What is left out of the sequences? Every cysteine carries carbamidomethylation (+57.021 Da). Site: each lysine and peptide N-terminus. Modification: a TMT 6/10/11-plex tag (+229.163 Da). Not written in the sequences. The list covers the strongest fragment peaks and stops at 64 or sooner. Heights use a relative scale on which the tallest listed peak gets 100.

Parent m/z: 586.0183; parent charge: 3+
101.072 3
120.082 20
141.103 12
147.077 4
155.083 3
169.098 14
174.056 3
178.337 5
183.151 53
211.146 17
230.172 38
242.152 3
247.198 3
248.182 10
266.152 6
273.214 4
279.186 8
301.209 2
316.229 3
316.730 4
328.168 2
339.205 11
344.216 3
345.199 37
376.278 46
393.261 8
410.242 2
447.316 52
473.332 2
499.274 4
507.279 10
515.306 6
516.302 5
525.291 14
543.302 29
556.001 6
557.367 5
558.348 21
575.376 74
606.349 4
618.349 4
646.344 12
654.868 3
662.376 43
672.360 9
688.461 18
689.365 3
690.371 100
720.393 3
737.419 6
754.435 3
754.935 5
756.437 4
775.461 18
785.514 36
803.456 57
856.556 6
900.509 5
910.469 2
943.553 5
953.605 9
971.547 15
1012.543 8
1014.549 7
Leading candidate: DPTFIPAPIQAK (0.99)
Modifications: only the fixed ones
Calculated monoisotopic mass: 1755.0337 Da
Cleavages seen: 10 of 11
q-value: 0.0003
From protein: Angiotensinogen (AGT, P01019)
Organism: Homo sapiens
Neutral mass: 1755.033 Da
Fragment assignments:
101.072: Q immonium
120.082: F immonium
141.103: int PA-CO
169.098: int PA
183.151: int IP-CO
211.146: int IP
230.172: intact tag
242.152: int IQ
266.152: int PAP
339.205: int PIQ
345.199: b1
376.278: y1
393.261: y5++
410.242: int APIQ
447.316: y2
515.306: a3
525.291: b3-H2O
543.302: b3
557.367: y3-H2O
558.348: y3-NH3
575.376: y3
662.376: a4
672.360: b4-H2O
688.461: y4
690.371: b4
775.461: a5
785.514: y5
803.456: b5
856.556: y6
900.509: b6
943.553: a7
953.605: y7
971.547: b7

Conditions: Species listed for the study: Homo sapiens and Rattus norvegicus. Protein digestion was performed with trypsin. Acquisition: HCD on Orbitrap Fusion Lumos.